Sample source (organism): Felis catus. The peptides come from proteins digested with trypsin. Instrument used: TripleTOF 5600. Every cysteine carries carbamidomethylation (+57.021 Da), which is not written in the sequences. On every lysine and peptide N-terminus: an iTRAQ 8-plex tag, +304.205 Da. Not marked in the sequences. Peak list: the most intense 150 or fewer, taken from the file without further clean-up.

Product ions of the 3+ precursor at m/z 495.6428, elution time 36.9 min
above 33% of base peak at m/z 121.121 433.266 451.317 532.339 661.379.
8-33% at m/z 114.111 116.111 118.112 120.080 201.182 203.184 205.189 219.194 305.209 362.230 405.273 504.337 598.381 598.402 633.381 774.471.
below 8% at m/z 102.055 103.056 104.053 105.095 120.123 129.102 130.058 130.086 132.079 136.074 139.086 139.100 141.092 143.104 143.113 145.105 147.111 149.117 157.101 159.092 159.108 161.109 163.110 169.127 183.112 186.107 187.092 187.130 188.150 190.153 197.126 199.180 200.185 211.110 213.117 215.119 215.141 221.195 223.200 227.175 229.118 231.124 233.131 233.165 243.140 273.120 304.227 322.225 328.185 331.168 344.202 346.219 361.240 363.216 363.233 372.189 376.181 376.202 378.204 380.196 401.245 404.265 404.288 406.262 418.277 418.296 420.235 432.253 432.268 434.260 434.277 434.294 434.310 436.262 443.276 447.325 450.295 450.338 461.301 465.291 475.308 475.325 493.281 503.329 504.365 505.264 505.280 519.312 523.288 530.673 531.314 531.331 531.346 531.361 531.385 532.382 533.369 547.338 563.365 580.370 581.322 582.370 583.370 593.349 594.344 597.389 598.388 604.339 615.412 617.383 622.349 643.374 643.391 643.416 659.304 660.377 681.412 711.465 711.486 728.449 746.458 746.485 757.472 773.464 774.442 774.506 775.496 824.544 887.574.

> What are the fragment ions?
- 451.32: y1
- 598.39: y2
- 711.47: y3
- 824.54: y4
- 362.23: b1
- 433.27: b2
- 532.34: b3
- 661.38: b4
- 774.47: b5
- 434.29: y1-NH3
- 580.37: y2-H2O
- 404.27: y4-NH3++
- 643.37: b4-H2O
- 405.27: a2
- 504.34: a3
- 633.38: a4
- 199.18: int(II-CO)
- 227.18: int(II)
- 229.12: int(VE)
- 102.06: imm E
- 114.11: tag reporter
- 116.11: tag reporter
- 118.11: tag reporter
- 120.12: tag reporter
- 121.12: tag reporter
- 363.23: b1 isotope

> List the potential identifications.
GAVEIIFK
How sure: 0.98

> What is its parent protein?
Propionyl-CoA carboxylase beta chain, mitochondrial (PCCB, A0ABI7ZH36), residues 559 to 566.